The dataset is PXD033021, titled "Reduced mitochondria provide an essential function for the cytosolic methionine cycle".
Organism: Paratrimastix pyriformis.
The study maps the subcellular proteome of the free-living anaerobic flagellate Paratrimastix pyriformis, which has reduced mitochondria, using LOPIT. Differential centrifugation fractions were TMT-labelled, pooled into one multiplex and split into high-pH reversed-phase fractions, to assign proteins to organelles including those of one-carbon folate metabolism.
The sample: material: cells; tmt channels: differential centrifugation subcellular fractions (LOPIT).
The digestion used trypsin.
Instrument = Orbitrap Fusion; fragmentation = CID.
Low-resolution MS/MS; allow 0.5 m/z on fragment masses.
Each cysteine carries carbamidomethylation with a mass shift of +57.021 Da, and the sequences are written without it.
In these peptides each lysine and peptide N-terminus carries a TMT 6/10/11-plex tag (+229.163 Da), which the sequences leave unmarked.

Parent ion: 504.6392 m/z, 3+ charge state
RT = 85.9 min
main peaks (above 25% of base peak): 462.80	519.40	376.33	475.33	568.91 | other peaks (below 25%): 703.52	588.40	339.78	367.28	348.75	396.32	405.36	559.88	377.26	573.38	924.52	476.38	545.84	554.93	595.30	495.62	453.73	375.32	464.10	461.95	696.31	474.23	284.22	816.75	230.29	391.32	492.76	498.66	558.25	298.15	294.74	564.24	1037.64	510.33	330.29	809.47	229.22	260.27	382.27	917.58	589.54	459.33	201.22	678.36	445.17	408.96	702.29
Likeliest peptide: HPMTLDLVK (prob. 99%)
Elemental formula: C63[13C]8H120N14[15N]2O17S; Precursor mass error: +0.7 ppm; Bond coverage: 7 of 8; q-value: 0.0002; Source protein: Ubiquitinconjugating enzyme subfamily protein (PAPYR_6789, A0ABQ8UK41); Position in protein: 1325-1333; Protein's organism: Paratrimastix pyriformis; Neutral mass: 1510.896 Da; Order not fixed by the main ion series: P2-M3
Annotated peaks:
339.78 → b4-H2O++
348.75 → b4++
367.28 → b1+
376.33 → y1+
377.26 → y1+ iso1
396.32 → b5-H2O++
405.36 → b5++
453.73 → b6-H2O++
462.80 → b6++
475.33 → y2+
476.38 → y2+ iso1
498.66 → precursor-H2O+++
519.40 → b7++
559.88 → b8-H2O++
568.91 → b8++
573.38 → y8++
588.40 → y3+
589.54 → y3+ iso1
595.30 → b3+
696.31 → b4+
703.52 → y4+
809.47 → b5+
917.58 → y6+
924.52 → b6+